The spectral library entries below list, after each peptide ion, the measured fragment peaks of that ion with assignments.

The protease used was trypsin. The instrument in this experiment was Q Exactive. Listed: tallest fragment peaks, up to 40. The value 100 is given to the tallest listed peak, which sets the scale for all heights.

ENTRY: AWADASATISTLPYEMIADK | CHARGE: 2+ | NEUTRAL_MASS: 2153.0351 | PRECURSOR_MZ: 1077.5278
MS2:
120.080: 5
129.103: 9 y1-H2O
130.065: 16
130.086: 6 y1-NH3
132.081: 13
136.076: 14 Y immonium
147.113: 13 y1
159.078: 6 internal AS
159.092: 43 W immonium
183.150: 16 internal LP-CO
187.071: 13 internal AD
187.087: 33
211.145: 9 internal LP
212.103: 11
230.131: 25 a2
233.129: 18 internal PY-CO
258.125: 54 b2
261.124: 21 internal PY
262.140: 10 y2
327.131: 17
329.158: 13 b3
333.178: 19 y3
354.149: 12
373.152: 14 internal WAD
390.166: 65 internal PYE
398.176: 14
416.183: 5
444.188: 12 b4
446.262: 20 y4
470.202: 6
515.227: 5 b5
521.207: 48 internal PYEM
577.300: 25 y5
634.289: 21 internal PYEMI
705.323: 11 internal PYEMIA
706.344: 12 y6
966.461: 100 y8
1079.539: 13 y9
1267.608: 17 y11
1380.689: 6 y12
//
Confidence: confident

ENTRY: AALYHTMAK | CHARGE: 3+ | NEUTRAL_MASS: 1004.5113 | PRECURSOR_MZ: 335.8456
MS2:
110.072: 100 H immonium
115.087: 28 a2
120.081: 17
124.016: 9
129.103: 35 y1-H2O
130.087: 22 y1-NH3
136.076: 54 Y immonium
143.081: 8 b2
147.113: 20 y1
149.024: 25
155.118: 6
157.134: 15
175.119: 12
183.113: 6
201.124: 4 y2-NH3
218.150: 13 y2
233.095: 5 internal TM
239.114: 11 internal HT
244.167: 5
249.160: 6
251.103: 12
285.147: 5 y5-H2O++
301.130: 20 internal YH
303.145: 10
308.119: 5
313.188: 5
322.189: 19
349.192: 8 y3
402.176: 9 internal YHT
421.257: 11
441.192: 5 internal HTMA
450.240: 15 y4
532.250: 16
569.288: 7 y5-H2O
587.302: 15 y5
609.312: 4
623.308: 4
641.315: 20
647.281: 17
756.342: 17
//
Confidence: confident

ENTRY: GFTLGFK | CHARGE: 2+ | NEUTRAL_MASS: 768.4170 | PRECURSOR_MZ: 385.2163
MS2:
101.071: 1
103.055: 2
120.081: 100 F immonium
129.103: 17 y1-H2O
130.086: 11 y1-NH3
136.076: 4
143.118: 4
147.101: 8
147.113: 16 y1
156.077: 1
169.134: 2
174.992: 1
175.119: 2
177.103: 54 a2
187.145: 12 internal TL-CO
197.128: 5 internal TL-H2O
205.098: 7 b2
215.139: 8 internal TL
255.146: 1
261.133: 2
272.161: 8 internal TLG
294.182: 10 y2
351.203: 23 y3
373.222: 1
414.587: 1
464.286: 7 y4
565.334: 15 y5
575.314: 3
620.799: 1
669.587: 1
//
Confidence: confident

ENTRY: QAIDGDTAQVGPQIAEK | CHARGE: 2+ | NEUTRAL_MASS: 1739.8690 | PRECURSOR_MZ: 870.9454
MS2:
101.071: 36 a1
127.087: 12 internal GP-CO
129.102: 24 y1-H2O
130.086: 12 y1-NH3
147.113: 21 y1
154.098: 19
155.082: 48 internal GP
172.109: 56 a2
173.092: 10 internal TA
182.093: 31 b2-H2O
183.076: 14 b2-NH3
200.104: 61 b2
226.119: 38 internal PQ
229.119: 12 internal ID
258.145: 15 y2-H2O
268.166: 13
283.140: 26 internal GPQ
288.084: 13 internal DGD
295.178: 10 b3-H2O
296.160: 25 b3-NH3
313.188: 31 b3
347.193: 45 y3
368.229: 10
371.122: 17
382.210: 13 internal QVGP
383.156: 9
396.226: 8 internal GPQI
410.204: 15 b4-H2O
411.188: 10 b4-NH3
460.278: 22 y4
582.255: 13 b6-H2O
684.288: 10 b7-NH3
685.389: 32 y6
742.411: 100 y7
841.479: 47 y8
882.396: 16 b9-H2O
952.513: 20 y9-NH3
1040.570: 12 y10
1313.668: 9 y13
1428.694: 21 y14
//
Confidence: confident

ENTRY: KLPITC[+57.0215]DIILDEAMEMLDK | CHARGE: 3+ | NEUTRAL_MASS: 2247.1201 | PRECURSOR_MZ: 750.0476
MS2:
104.053: 15 M immonium
112.091: 19
112.099: 16
113.204: 11
120.081: 40
129.103: 90 y1-H2O
130.087: 13 y1-NH3
147.113: 20 y1
159.601: 11
191.161: 13
197.166: 14
217.083: 14 internal DE-CO
229.120: 16 internal DI
245.076: 11 internal DE
261.091: 20 internal ME
262.139: 32 y2
316.112: 21 internal DEA
375.222: 19 y3
377.112: 13 internal TC[+57.0215]D
448.371: 17
477.065: 13
506.262: 32 y4
587.251: 29 internal PITC[+57.0215]D
635.305: 20 y5
766.348: 15 y6
828.427: 75 b7
941.506: 100 b8
1054.598: 22 b9
1081.434: 38 y9
1370.748: 23
1599.024: 24
1951.025: 26
//
Confidence: confident